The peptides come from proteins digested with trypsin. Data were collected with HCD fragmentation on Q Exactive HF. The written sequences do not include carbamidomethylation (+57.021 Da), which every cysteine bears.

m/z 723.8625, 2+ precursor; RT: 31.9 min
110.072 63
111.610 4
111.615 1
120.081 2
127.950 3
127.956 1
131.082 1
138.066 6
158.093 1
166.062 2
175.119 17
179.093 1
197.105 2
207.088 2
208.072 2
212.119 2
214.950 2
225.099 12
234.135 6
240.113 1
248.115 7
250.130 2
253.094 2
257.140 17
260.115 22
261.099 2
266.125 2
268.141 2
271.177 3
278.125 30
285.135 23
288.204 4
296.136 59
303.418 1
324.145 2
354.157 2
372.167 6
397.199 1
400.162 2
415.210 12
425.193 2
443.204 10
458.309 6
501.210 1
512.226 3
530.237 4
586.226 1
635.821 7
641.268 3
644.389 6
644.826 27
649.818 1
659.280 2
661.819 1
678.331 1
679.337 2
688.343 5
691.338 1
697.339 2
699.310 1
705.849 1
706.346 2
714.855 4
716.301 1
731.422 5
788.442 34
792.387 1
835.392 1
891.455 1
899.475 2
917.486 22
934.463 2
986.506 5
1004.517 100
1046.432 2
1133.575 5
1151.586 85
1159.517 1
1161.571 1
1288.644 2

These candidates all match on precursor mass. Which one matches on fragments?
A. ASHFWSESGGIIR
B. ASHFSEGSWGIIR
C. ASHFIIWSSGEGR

B, ASHFSEGSWGIIR.

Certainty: firm
Interpreted peaks:
110.07 Imm-H
120.08 Imm-F
131.08 a2
158.09 y1-NH3
175.12 y1
197.11 internal SH-CO
207.09 internal SH-H2O
225.10 internal SH
257.14 internal HF-CO
268.14 a3
271.18 y2-NH3
278.13 b3-H2O
285.14 internal HF
288.20 y2
296.14 b3
354.16 internal SHF-H2O
372.17 internal SHF
415.21 a4
425.19 b4-H2O
443.20 b4
458.31 y4
501.21 internal HFSE
512.23 b5-H2O
530.24 b5
635.82 y11-H2O++
641.27 b6-H2O
644.39 y5
644.83 y11++
659.28 b6
679.34 y12-H2O++
688.34 y12++
714.86 prec-H2O++
716.30 b7
731.42 y6
788.44 y7
899.48 y8-H2O
917.49 y8
986.51 y9-H2O
1004.52 y9
1046.43 b10
1133.58 y10-H2O
1151.59 y10
1159.52 b11
1288.64 y11